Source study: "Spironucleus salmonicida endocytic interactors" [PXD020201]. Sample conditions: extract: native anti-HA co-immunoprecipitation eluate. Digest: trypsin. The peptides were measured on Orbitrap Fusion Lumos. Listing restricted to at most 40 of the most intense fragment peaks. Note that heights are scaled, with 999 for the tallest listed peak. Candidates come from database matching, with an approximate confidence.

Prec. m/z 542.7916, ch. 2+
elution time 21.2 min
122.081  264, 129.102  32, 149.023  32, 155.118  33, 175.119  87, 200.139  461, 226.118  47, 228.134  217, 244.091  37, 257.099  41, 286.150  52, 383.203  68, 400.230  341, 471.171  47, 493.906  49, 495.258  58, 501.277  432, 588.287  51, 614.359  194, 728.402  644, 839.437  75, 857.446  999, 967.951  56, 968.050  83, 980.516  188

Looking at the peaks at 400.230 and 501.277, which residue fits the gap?
The residue matching the gap of 101.047 is threonine (T), residue mass 101.048.

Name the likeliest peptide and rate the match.
NLENLTPQR
Reliability: 99%

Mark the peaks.
175.119 [y1], 200.139 [a2], 226.118 [internal PQ], 228.134 [b2], 244.091 [internal EN], 286.150 [y2-NH3], 383.203 [y3-NH3], 400.230 [y3], 501.277 [y4], 614.359 [y5], 728.402 [y6], 839.437 [y7-H2O], 857.446 [y7]

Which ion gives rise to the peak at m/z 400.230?
m/z 400.230 is identified as y3, representing the last 3 residues (PQR), charge 1+.